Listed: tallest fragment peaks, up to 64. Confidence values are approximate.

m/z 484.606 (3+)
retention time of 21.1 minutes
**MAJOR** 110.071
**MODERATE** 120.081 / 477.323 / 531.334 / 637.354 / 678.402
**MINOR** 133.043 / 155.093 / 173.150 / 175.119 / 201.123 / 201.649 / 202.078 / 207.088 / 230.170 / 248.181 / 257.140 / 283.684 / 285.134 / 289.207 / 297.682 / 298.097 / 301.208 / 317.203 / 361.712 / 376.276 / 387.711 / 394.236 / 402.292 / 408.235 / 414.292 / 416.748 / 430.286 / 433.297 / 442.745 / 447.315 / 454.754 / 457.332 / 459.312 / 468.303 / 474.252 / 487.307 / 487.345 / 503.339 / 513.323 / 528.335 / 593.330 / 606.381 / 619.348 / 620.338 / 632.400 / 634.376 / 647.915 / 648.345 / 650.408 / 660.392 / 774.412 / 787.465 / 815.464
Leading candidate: [TMT6plex]-SITFHC[Carbamidomethyl]TK[TMT6plex]
Probability correct: 99%
Modifications: a TMT 6/10/11-plex tag on the N-terminus, carbamidomethylation on C6 and a TMT 6/10/11-plex tag on K8
Molecular formula: C59[13C]8H108N14[15N]2O17S
Monoisotopic mass: 1450.8008 Da
Bond coverage: 7 of 7
Precursor neutral mass: 1450.796 Da
Termini: one end was not made by the enzyme
Order not shown by the fragments: none
Peak annotations:
y1+	376.276
y2+	477.323
y3+	637.354
y4+	774.412
y4++	387.711
b1+	317.203
b2+	430.286
b3+	531.334
b4+	678.402
b5+	815.464
b5++	408.235
y2-H2O+	459.312
y3-H2O+	619.348
b3-H2O+	513.323
b4-H2O+	660.392
a1+	289.207
a2+	402.292
a3+	503.339
a4+	650.408
a5+	787.465
int(FH-CO)	257.140
int(FH)	285.134
int(HC[Carbamidomethyl])	298.097
Imm-H	110.071
Imm-F	120.081
Imm-C(cam)	133.043
cleaved tag	230.170

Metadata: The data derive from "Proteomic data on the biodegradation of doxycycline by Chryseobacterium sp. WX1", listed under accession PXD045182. The sample was sourced from Chryseobacterium sp. P567. Experimental condition: strain: WX1; material: cells; time: 24 h; medium: doxycycline degradation medium. The proteins underwent trypsin digestion. Fragmentation by HCD; spectra measured on Orbitrap Exploris 480.